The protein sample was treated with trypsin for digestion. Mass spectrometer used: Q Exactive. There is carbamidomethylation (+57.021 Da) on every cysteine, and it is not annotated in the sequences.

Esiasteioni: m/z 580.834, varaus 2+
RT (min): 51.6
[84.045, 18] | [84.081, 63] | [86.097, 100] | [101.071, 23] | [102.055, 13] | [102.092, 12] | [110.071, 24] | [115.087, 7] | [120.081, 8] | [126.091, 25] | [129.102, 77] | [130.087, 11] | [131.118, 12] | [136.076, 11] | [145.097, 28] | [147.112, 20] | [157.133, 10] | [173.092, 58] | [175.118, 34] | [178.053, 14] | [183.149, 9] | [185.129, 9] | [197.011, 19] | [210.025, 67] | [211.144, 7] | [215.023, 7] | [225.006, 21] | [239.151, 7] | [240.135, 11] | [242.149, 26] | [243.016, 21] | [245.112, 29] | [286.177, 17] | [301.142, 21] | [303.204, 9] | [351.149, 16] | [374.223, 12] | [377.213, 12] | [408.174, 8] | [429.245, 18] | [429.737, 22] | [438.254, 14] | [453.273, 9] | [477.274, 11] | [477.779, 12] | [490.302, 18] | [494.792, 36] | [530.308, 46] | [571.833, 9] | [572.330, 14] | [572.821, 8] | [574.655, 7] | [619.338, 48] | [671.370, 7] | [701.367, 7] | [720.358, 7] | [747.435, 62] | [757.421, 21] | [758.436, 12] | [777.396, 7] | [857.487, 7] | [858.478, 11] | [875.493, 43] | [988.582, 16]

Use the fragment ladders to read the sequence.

The precursor appears at m/z 580.834 with charge 2+; its neutral mass is 1159.653 Da.

y ions: C-terminus first, starting mass water plus a proton (19.018):
y1 175.118: +156.100 = R
y3 377.213: +202.095 = tentatively A + M, or T + T, order unknown
y4 490.302: +113.089 = L/I
y5 619.338: +129.036 = E
y6 747.435: +128.097 = K
y7 875.493: +128.058 = Q
y8 988.582: +113.089 = L/I
MH+ - last y ion: 172.08 = tentatively A + T, order unknown

The b-ion series, read from the N-terminus, with a start of 1.007 (one proton):
b2 173.092: +172.085 = tentatively A + T, order unknown
b3 286.177: +113.085 = L/I
b(n) 671.370: +385.193 = an unassigned stretch

Partial sequence: [172.085 Da]LQKEL[202.095 Da]R. I and L are not distinguished.

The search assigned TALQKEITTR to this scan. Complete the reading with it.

TA weighs 172.085, for the gap of 172.085.
TT weighs 202.095, for the gap of 202.095.
The peptide's calculated mass is 1159.656 Da.

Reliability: 99%
Ion assignments:
imm(L/I): 86.097
imm(K-NH3): 84.081
y6: 747.435
b2: 173.092
y5: 619.338
y9++: 530.308
y7: 875.493
y8++: 494.792
y1: 175.118
a2: 145.097
int(LQ): 242.149
imm(Q): 101.071
y7-NH3++: 429.737
imm(E-H2O): 84.045
y7-H2O++: 429.245
y4: 490.302
b3: 286.177
y8: 988.582
y7++: 438.254
prec-NH3++: 572.330
imm(E): 102.055
y3: 377.213
y6++: 374.223
y7-NH3: 858.478
int(AL-CO): 157.133
prec-H2O++: 571.833
int(AL): 185.129
y7-H2O: 857.487
b6: 671.370